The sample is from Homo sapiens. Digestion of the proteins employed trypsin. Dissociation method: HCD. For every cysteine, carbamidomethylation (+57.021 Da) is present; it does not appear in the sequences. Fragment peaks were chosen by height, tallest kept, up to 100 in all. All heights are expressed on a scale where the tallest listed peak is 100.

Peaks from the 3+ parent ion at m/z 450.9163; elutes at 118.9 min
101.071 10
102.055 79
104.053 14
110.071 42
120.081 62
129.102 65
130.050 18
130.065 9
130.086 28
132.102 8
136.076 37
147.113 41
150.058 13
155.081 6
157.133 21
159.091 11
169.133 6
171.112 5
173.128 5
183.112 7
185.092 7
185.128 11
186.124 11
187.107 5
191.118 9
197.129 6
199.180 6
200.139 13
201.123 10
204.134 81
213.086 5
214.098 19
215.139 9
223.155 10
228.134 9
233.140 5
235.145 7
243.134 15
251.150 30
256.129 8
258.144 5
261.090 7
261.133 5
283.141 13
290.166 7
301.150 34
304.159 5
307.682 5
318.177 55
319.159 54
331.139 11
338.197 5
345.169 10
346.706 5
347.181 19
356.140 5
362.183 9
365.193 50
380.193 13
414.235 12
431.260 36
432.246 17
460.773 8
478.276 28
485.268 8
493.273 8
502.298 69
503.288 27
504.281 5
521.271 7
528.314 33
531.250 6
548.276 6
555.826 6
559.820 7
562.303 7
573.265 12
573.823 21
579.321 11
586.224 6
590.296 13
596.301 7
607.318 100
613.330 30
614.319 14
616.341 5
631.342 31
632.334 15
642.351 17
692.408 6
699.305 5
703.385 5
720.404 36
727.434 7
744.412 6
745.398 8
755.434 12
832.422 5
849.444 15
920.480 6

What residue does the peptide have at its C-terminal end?
Lysine (K).

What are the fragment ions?
102.055 is imm(E), 110.071 is imm(H), 129.102 is y1-H2O+, 130.086 is y1-NH3+, 147.113 is y1+, 157.133 is int(AL-CO), 185.128 is int(AL), 186.124 is y2-H2O+, 187.107 is y2-NH3+, 200.139 is a2+, 204.134 is y2+, 215.139 is int(LE-CO), 223.155 is int(LH-CO), 228.134 is b2+, 243.134 is int(LE), 251.150 is int(LH), 301.150 is y3-NH3+, 304.159 is b5++, 318.177 is y3+, 347.181 is b3-H2O+, 362.183 is int(HLE-H2O), 365.193 is b3+, 380.193 is int(HLE), 414.235 is y4-NH3+, 431.260 is y4+, 478.276 is b4+, 485.268 is y5-NH3+, 493.273 is int(LHLE), 502.298 is y5+, 562.303 is y10++, 579.321 is a5+, 590.296 is b5-NH3+, 607.318 is b5+, 613.330 is y6-H2O+, 614.319 is y6-NH3+, 631.342 is y6+, 692.408 is a6+, 720.404 is b6+, 832.422 is b7-NH3+, 849.444 is b7+, 920.480 is b8+

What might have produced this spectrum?
* NLHLELEALNGK (99%)

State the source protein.
Intersectin-2 (ITSN2, Q9NZM3), residues 490 to 501.